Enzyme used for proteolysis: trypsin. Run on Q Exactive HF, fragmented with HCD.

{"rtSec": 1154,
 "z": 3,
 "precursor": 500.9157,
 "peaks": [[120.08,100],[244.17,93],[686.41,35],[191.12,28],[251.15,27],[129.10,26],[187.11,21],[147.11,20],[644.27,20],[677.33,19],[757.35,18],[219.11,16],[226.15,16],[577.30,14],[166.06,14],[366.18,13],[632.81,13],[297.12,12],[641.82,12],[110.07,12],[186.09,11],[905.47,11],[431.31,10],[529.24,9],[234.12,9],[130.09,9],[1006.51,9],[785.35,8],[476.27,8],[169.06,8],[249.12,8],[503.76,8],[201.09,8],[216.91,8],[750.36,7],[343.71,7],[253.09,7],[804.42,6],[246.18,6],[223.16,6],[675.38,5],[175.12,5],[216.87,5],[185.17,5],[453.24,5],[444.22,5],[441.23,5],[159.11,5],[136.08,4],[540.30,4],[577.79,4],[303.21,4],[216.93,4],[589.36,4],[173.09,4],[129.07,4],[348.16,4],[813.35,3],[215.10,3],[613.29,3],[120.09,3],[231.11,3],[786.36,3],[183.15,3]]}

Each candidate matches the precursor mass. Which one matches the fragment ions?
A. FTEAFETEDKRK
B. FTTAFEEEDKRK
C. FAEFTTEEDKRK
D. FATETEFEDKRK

Choice C (FAEFTTEEDKRK). Matched b and y ions by option: 8 for A, 7 for B, 14 for C and 7 for D.

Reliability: near certain, 99%
Identified fragments: 147.11 y1+ +K, 303.21 y2+ +R, 431.31 y3+ +K, 675.38 y5+ +ED, 804.42 y6+ +E, 905.47 y7+ +T, 453.24 y7++, 1006.51 y8+ +T, 503.76 y8++, 577.30 y9++ +F, 641.82 y10++ +E, 677.33 y11++ +A, 219.11 b2+ +FA, 348.16 b3+ +E, 129.10 y1-H2O+, 130.09 y1-NH3+, 632.81 y10-H2O++, 191.12 a2+, 120.08 immonium F
Likely co-fragmented peptide: IHDYIDPK [z=2] - 244.17 y2+, 251.15 b2+, 366.18 b3+, 529.24 b4+, 750.36 y6+, 757.35 b6+